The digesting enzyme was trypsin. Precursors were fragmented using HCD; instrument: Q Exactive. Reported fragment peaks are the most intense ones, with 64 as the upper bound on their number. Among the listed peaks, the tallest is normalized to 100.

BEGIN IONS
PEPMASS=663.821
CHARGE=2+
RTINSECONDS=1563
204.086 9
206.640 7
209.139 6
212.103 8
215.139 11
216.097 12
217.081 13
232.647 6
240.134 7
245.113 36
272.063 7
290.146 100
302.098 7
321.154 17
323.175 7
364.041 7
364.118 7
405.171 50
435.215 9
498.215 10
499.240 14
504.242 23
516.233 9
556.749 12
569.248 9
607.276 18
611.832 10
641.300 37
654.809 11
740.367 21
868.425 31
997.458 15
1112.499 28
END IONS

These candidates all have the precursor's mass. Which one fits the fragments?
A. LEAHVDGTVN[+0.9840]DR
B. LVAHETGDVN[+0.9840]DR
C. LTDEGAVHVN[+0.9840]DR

LTDEGAVHVN[+0.9840]DR, candidate C.

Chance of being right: 99%
Identified fragments: b2 at 215.139; int TD at 217.081; y2 at 290.146; int DEG at 302.098; y3 at 405.171; b5-H2O at 498.215; y9(2+) at 499.240; y4 at 504.242; b5 at 516.233; y10(2+) at 556.749; y11(2+) at 607.276; y5 at 641.300; parent-H2O(2+) at 654.809; y6 at 740.367; y8 at 868.425; y9 at 997.458; y10 at 1112.499